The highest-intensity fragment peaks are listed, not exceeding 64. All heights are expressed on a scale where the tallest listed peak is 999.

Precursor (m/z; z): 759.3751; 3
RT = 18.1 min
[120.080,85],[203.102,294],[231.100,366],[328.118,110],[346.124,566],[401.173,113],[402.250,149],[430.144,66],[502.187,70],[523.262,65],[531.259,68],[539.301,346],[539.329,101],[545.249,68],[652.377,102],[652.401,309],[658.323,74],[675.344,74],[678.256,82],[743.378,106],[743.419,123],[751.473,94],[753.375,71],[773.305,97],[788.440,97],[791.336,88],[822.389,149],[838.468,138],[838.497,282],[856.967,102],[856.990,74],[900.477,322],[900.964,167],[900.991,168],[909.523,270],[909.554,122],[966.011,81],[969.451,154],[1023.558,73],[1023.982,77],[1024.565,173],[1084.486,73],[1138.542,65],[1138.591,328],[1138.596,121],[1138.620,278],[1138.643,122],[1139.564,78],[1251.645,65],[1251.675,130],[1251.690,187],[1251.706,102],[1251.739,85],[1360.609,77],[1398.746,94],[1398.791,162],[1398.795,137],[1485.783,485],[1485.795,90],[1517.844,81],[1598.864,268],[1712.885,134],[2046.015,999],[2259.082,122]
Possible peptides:
* TEDMSNLSFLNDASVLHNLR, probability 99%
Modified residues: none
Formula: C96H154N28O34S
Precursor mass error: +5.8 ppm
Matched intensity: 55%
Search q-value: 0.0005
Order not shown by the fragments: T1-E2, S14-V15, N18-R20
Peak identities: Imm-F at 120.08 | a2 at 203.10 | b2 at 231.10 | b3-H2O at 328.12 | b3 at 346.12 | y3 at 402.25 | y4 at 539.30 | y5 at 652.38 | precursor-H2O+++ at 753.38 | b7-H2O at 773.31 | b7 at 791.34 | y7 at 838.50 | y15++ at 856.97 | y16++ at 900.48 | y8 at 909.52 | y17++ at 966.01 | y9 at 1024.57 | y10 at 1138.60 | y11 at 1251.68 | y12 at 1398.75 | y13 at 1485.78 | y14 at 1598.86 | y15 at 1712.89 | y18 at 2046.02

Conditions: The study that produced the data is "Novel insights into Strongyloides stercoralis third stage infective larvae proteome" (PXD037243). Sample from Strongyloides stercoralis. Sample details: material: infective third-stage larvae (iL3); time: 3 days agar plate culture; extract: RapiGest SF in TEAB lysate, tryptic digest. The protease used was trypsin. The mass spectrometer used for acquisition was TripleTOF 5600.